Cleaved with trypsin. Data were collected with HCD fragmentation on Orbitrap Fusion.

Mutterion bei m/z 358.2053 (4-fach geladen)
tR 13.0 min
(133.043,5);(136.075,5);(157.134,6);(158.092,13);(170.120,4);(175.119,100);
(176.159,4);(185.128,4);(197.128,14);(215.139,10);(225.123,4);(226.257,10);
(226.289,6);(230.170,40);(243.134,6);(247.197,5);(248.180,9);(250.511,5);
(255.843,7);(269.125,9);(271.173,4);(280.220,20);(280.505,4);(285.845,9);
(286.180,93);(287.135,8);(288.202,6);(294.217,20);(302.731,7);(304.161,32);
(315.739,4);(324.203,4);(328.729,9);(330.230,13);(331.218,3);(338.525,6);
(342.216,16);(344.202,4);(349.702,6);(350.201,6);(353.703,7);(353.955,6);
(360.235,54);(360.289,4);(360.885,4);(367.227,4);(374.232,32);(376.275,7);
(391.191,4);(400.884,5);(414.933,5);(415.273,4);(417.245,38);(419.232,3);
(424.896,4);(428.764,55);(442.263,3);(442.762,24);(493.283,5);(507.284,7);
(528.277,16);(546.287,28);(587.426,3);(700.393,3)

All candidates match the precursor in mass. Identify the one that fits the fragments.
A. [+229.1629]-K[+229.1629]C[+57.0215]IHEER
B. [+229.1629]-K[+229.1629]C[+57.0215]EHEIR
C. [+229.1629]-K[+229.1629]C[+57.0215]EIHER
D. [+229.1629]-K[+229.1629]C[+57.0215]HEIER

D, i.e. [+229.1629]-K[+229.1629]C[+57.0215]HEIER. b and y ions matched to peaks: 6 for A, 9 for B, 6 for C and 11 for D.

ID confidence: near certain, 99%
Ion assignments: 175.119 is y1; 230.170 is cleaved tag; 417.245 is y3; 304.161 is y2; 374.232 is b2 2+; 546.287 is y4; 442.762 is b3 2+; 294.217 is b1 2+; 528.277 is y4-H2O; 158.092 is y1-NH3; 287.135 is y2-NH3; 507.284 is b4 2+; 353.703 is p-H2O 4+; 338.525 is b4 3+; 353.955 is p-H2O 4+ 13C; 133.043 is imm. C(cam); 587.426 is b1; 419.232 is b6 3+